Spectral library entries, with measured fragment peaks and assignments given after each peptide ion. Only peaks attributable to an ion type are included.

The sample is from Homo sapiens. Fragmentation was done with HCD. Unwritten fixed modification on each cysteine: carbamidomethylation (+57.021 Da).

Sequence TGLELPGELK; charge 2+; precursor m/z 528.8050
129.103 6 y1-H2O
130.087 3 y1-NH3
131.083 9 a2
143.119 8 int(GL-CO)
147.114 8 y1
155.083 2 int(PG)
159.078 25 b2
171.114 7 int(GL)
215.140 9 int(LE-CO)
243.136 22 int(LE)
254.151 5 b3-H2O
260.198 11 y2
272.162 21 b3
284.126 18 int(PGE)
300.157 8 int(GLE)
356.222 2 int(LEL)
371.231 2 y3-H2O
373.211 6 a4
383.195 7 b4-H2O
389.244 1 y3
397.211 20 int(ELPG)
401.206 14 b4
446.264 7 y4
469.270 2 y9-H2O^2+
486.298 2 a5
514.297 2 b5
519.796 4 prec-H2O^2+
525.312 7 y5-H2O
543.318 100 y5
656.403 42 y6
767.434 10 y7-H2O
785.447 48 y7
898.533 9 y8
955.557 7 y9
Reliability: almost certain, 99%

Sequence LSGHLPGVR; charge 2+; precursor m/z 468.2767
110.072 10 H immonium
155.082 2 int(PG)
158.093 2 y1-NH3
167.094 5 int(GH-CO)
173.129 2 a2
175.120 13 y1
195.089 13 int(GH)
201.124 1 b2
223.157 6 int(HL-CO)
251.151 10 int(HL)
254.151 3 int(PGV)
264.111 6 int(SGH-H2O)
271.178 1 y5^2+
282.121 14 int(SGH)
308.173 8 int(GHL)
331.210 3 y3
339.708 3 y6^2+
367.210 13 a4
377.194 4 b4-H2O
395.206 18 b4
410.254 2 y4-H2O
411.237 9 y4-NH3
428.264 100 y4
480.295 7 a5
508.291 6 b5
524.326 2 y5-NH3
541.349 39 y5
678.407 5 y6
735.429 13 y7
822.463 7 y8
Reliability: almost certain, 99%

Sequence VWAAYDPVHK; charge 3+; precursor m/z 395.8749
110.072 28 H immonium
115.087 22 int(AA-CO)
129.103 20 y1-H2O
130.087 11 y1-NH3
136.077 69 Y immonium
143.082 13 int(AA)
147.114 12 y1
159.092 29 W immonium
207.114 18 int(AY-CO)
230.130 12 int(WA-CO)
235.110 5 int(AY)
237.136 14 int(VH)
251.103 8 int(YD-CO)
258.125 13 int(WA)
258.161 28 a2
266.163 40 y2-H2O
279.099 16 int(YD)
284.173 34 y2
286.156 25 b2
306.145 4 int(AAY)
329.161 9 int(WAA)
334.189 25 int(PVH)
350.136 4 int(AYD)
357.194 16 b3
365.231 5 y3-H2O
383.245 6 y3
428.232 7 b4
449.218 4 int(DPVH)
462.284 13 y4-H2O
480.296 100 y4
595.324 15 y5
758.387 20 y6
829.427 13 y7
900.454 5 y8
Reliability: almost certain, 99%